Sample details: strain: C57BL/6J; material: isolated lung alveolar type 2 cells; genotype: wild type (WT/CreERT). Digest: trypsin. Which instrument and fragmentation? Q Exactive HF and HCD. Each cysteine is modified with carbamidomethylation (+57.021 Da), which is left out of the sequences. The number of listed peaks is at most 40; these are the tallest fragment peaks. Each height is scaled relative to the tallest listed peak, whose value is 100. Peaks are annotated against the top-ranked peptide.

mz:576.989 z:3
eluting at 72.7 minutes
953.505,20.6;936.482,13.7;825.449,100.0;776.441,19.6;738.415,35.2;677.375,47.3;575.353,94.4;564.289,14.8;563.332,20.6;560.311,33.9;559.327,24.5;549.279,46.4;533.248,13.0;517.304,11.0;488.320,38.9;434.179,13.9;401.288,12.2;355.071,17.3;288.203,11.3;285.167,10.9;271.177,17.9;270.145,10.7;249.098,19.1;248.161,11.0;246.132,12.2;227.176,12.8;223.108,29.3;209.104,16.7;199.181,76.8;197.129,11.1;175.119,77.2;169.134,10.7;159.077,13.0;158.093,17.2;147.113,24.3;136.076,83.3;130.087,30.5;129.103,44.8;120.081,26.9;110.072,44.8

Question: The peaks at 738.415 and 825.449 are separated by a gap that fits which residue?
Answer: Peak-to-peak difference 87.034; matches serine (S), residue mass 87.032.

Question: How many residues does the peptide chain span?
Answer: Number of residues: 15.

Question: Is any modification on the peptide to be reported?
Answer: No modification to report.

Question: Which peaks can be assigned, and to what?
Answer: 175.119 = y1+, 288.203 = y2+, 401.288 = y3+, 488.320 = y4+, 575.353 = y5+, 738.415 = y6+, 825.449 = y7+, 953.505 = y8+, 227.176 = b2+, 563.332 = b5+, 677.375 = b6+, 776.441 = b7+, 158.093 = y1-NH3+, 271.177 = y2-NH3+, 936.482 = y8-NH3+, 199.181 = a2+, 209.104 = internal-HA, 110.072 = H immonium, 136.076 = Y immonium

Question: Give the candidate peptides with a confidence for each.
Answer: LIQHANVQSYSSLIR (prob. 0.99)